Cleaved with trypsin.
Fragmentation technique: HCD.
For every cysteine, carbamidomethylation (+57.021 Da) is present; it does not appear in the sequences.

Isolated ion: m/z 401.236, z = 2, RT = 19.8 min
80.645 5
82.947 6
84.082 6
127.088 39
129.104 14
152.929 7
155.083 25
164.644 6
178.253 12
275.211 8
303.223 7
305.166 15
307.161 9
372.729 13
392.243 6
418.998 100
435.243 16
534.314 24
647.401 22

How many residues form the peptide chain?
Peptide length = 7 residues.

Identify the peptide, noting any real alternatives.
GPLVCKK
Confidence in the match: firm
Other candidates: none close

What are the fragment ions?
Imm-K-NH3 = 84.082, a2 = 127.088, y1-H2O = 129.104, b2 = 155.083, y2 = 275.211, y6 2+ = 372.729, y3 = 435.243, y4 = 534.314, y5 = 647.401

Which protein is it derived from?
Chymotrypsinogen A (P00766, Bos taurus), residues 197 to 203 (not unique: other genes encoding it, 3).